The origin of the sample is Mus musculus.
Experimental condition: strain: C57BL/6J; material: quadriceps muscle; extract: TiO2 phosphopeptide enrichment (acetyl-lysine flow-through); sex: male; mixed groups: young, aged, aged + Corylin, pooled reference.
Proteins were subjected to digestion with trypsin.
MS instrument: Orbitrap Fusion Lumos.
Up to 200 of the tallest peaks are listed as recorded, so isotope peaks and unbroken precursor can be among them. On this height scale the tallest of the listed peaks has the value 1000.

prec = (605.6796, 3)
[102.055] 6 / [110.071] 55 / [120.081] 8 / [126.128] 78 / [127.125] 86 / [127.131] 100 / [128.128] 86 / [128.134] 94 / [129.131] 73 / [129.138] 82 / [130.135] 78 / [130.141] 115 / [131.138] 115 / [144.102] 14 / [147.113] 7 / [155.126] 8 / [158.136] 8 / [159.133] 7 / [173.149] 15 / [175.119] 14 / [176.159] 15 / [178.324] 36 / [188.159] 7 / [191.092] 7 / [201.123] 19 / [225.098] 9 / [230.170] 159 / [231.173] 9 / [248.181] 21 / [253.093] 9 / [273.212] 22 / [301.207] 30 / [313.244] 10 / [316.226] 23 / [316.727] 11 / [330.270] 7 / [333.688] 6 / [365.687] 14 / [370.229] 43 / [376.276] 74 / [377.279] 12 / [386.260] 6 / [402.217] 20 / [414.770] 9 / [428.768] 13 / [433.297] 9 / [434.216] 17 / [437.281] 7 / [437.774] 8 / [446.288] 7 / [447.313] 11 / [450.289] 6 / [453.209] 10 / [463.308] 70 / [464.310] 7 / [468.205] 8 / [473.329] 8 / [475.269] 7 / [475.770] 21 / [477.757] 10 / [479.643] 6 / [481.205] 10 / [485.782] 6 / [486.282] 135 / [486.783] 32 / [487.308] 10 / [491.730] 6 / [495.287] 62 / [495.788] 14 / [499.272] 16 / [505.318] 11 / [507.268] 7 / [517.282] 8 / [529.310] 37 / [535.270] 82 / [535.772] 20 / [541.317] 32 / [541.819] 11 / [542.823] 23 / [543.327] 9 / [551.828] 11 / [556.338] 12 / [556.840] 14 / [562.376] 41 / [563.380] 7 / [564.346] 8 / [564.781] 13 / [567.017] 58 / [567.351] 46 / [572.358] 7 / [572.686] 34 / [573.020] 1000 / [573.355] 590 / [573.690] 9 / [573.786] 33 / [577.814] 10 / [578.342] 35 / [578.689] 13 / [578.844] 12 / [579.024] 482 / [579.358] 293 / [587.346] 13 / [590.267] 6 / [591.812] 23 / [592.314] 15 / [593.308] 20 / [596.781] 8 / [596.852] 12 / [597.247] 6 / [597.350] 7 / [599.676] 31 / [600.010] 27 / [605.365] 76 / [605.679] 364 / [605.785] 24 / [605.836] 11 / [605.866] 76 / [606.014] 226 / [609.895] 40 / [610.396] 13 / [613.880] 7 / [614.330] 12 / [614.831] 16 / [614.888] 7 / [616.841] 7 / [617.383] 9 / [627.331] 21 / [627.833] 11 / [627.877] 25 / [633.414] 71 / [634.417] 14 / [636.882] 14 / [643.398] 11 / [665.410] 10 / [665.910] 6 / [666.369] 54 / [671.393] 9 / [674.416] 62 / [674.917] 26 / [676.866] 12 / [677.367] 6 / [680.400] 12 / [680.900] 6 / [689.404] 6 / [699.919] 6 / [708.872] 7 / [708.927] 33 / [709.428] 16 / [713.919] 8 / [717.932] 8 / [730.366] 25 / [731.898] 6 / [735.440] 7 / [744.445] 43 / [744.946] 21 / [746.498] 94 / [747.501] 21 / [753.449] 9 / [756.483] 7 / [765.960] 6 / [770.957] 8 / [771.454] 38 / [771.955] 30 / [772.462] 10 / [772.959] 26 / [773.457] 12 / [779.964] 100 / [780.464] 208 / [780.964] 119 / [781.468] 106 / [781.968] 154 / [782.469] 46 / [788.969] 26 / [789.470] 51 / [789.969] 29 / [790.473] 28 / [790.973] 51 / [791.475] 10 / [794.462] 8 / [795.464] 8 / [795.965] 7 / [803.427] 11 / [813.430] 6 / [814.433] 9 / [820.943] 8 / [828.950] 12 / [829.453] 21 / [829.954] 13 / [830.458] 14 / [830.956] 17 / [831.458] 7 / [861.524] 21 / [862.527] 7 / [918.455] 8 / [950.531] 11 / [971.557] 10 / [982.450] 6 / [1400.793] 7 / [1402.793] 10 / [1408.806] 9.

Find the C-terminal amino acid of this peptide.
That is lysine (K).

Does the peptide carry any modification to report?
The answer is yes: a TMT 6/10/11-plex tag on the N-terminus, phosphorylation on S2, a TMT 6/10/11-plex tag on K4 and a TMT 6/10/11-plex tag on K10.

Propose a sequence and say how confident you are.
[TMT6plex]-AS[Phospho]EK[TMT6plex]DIAVSK[TMT6plex] (confidence 0.99)

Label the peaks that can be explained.
ion	m/z
E immonium	102.055
reporter	126.128
reporter	127.125
reporter	127.131
reporter	128.128
reporter	128.134
reporter	129.131
reporter	129.138
reporter	130.135
reporter	130.141
reporter	131.138
cleaved tag	230.170
cleaved tag 13C	231.173
a1	273.212
b1	301.207
b2-98	370.229
y1	376.276
y1 13C	377.279
b4-98^2+	428.768
y2	463.308
y2 13C	464.310
b2	468.205
b4^2+	477.757
b5-98^2+	486.282
b5-98^2+ 13C	486.783
internal EK[TMT6plex]	487.308
b3-98	499.272
b5^2+	535.270
b5^2+ 13C	535.772
b6-98^2+	542.823
b6-98^2+ 13C	543.327
y3	562.376
y3 13C	563.380
prec-98^3+	573.020
prec-98^3+ 13C	573.355
prec-98^3+ 13C2	573.690
b7-98^2+	578.342
b7-98^2+ 13C	578.844
b6^2+	591.812
b6^2+ 13C	592.314
b3	597.247
prec-18^3+	599.676
prec-18^3+ 13C	600.010
prec^3+	605.679
y7^2+	609.895
y7^2+ 13C	610.396
b7^2+	627.331
b7^2+ 13C	627.833
b8-98^2+	627.877
y4	633.414
y4 13C	634.417
y8-18^2+	665.410
y8-18^2+ 13C	665.910
b9-98^2+	671.393
y8^2+	674.416
y8^2+ 13C	674.917
b8^2+	676.866
b8^2+ 13C	677.367
y9-98^2+	708.927
y9-98^2+ 13C	709.428
y5	746.498
y5 13C	747.501
y6	861.524
y6 13C	862.527
b5-98	971.557

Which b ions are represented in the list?
b1, b2, b3, b4, b5, b6, b7 and b8.

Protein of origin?
Nuclear pore complex protein Nup153 (Nup153, E9Q3G8), residues 192 to 201.

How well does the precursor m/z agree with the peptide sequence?
By calculation the m/z is 605.6792, which means an error of +0.6 ppm.

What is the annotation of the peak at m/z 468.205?
The identity of the m/z 468.205 peak is b2: the first 2 residues (AS), charge 1+.